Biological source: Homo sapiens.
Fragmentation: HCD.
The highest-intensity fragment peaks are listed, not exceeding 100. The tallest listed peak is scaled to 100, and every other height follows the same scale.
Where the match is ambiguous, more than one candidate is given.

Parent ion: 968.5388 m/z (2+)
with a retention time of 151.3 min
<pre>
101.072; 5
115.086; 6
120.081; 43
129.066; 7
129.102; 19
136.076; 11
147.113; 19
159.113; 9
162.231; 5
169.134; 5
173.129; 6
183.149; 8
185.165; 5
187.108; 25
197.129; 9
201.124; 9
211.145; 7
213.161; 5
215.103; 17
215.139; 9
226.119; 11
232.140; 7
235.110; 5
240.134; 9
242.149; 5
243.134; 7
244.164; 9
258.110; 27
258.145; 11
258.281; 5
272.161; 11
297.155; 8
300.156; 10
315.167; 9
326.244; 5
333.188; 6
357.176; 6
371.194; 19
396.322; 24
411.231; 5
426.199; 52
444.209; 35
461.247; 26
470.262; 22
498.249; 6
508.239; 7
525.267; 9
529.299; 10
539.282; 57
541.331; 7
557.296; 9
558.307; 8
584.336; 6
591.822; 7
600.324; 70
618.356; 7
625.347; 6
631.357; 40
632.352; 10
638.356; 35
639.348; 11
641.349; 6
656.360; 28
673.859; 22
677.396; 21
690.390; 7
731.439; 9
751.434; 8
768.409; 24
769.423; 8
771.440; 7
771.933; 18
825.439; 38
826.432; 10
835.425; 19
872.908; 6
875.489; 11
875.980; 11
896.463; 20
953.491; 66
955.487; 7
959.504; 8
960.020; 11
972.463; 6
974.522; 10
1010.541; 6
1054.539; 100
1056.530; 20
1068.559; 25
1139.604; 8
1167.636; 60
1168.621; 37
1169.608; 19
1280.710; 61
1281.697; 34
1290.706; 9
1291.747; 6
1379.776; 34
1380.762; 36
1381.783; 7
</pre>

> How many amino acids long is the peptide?
A total of 20 residues.

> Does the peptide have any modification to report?
No, none.

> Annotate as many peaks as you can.
461.247 -> y4 | 631.357 -> y6 | 768.409 -> y7 | 825.439 -> y8 | 896.463 -> y9 | 953.491 -> y10 | 1054.539 -> y11 | 1167.636 -> y12 | 1280.710 -> y13 | 1379.776 -> y14 | 690.390 -> y14^2 | 875.489 -> y18^2 | 187.108 -> b2 | 258.145 -> b3 | 315.167 -> b4 | 444.209 -> b5 | 557.296 -> b6 | 656.360 -> b7 | 632.352 -> y13-NH3^2 | 240.134 -> b3-H2O | 297.155 -> b4-H2O | 426.199 -> b5-H2O | 539.282 -> b6-H2O | 638.356 -> b7-H2O | 751.434 -> b8-H2O | 159.113 -> a2 | 529.299 -> a6 | 960.020 -> precursor-NH3^2 | 129.066 -> internal AG | 185.165 -> internal IV-CO | 197.129 -> internal IT-H2O | 213.161 -> internal IV | 215.139 -> internal IT | 243.134 -> internal EI | 258.110 -> internal AGE | 272.161 -> internal ITG | 300.156 -> internal GEI | 326.244 -> internal IVL | 357.176 -> internal VAGE | 371.194 -> internal AGEI | 101.072 -> imm. Q

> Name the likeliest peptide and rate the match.
1. SVAGEIVLITGAGHGIGRQT: 99%